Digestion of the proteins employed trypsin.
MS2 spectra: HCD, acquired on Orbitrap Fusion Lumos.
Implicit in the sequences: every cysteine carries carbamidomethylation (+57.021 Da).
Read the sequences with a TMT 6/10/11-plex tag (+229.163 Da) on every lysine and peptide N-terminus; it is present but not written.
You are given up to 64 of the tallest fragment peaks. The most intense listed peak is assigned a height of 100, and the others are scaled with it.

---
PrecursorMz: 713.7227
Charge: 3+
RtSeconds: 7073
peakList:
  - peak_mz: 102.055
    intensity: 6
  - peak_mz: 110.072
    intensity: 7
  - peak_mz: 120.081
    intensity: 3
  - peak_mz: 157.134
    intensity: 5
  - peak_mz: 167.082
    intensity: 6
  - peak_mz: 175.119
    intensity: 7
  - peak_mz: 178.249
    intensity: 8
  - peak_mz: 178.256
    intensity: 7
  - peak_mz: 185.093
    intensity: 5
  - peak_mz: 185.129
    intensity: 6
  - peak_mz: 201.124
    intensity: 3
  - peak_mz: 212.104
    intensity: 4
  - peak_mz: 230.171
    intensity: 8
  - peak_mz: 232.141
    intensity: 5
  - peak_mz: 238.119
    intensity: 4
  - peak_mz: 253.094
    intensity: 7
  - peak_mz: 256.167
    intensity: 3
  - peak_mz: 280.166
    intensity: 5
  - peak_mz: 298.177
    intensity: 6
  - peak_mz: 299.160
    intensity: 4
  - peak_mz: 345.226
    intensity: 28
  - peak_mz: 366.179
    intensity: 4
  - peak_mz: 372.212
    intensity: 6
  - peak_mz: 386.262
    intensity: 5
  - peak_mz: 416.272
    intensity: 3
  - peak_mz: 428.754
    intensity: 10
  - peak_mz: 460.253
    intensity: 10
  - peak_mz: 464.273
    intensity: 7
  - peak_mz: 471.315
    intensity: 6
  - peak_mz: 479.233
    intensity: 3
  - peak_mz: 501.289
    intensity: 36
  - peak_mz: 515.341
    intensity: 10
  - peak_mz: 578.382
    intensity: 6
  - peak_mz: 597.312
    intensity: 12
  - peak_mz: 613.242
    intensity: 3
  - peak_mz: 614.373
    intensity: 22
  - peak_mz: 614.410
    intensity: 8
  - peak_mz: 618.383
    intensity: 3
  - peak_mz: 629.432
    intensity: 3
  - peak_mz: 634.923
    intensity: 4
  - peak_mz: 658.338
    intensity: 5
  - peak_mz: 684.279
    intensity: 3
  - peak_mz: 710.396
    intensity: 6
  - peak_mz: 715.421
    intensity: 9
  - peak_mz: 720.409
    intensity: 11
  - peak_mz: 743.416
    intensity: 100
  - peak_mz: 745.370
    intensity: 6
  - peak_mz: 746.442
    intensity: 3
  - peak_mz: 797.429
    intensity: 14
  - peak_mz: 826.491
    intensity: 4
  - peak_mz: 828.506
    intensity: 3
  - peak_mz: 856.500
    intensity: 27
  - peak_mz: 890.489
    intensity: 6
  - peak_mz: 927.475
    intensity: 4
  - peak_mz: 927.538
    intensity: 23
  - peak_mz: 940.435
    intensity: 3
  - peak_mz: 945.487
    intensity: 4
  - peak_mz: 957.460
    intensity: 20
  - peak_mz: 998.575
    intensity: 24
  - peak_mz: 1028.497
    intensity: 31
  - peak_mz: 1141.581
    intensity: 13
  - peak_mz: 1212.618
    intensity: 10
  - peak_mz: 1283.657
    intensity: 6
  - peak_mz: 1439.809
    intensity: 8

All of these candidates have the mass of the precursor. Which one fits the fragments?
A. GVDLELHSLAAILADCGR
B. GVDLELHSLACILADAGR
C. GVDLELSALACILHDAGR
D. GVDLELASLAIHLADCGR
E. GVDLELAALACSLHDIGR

It is E, GVDLELAALACSLHDIGR.

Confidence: 99%
What each peak is:
743.416 → b(5)
501.289 → b(3)
1028.497 → y(9)
345.226 → y(3)
856.500 → b(6)
998.575 → b(8)
927.538 → b(7)
614.373 → b(4)
957.460 → y(8)
797.429 → y(7)
1141.581 → y(10)
597.312 → y(5)
460.253 → y(4)
1212.618 → y(11)
715.421 → a(5)
230.171 → intact tag
175.119 → y(1)
253.094 → internal HD
110.072 → H immonium
1283.657 → y(12)
710.396 → y(6)
185.129 → internal LA
102.055 → E immonium
157.134 → internal LA-CO
232.141 → y(2)
386.262 → b(2)
366.179 → internal LHD
299.160 → y(5)^2
479.233 → y(8)^2
828.506 → a(6)
940.435 → y(8)-NH3
201.124 → internal SL
256.167 → internal LAA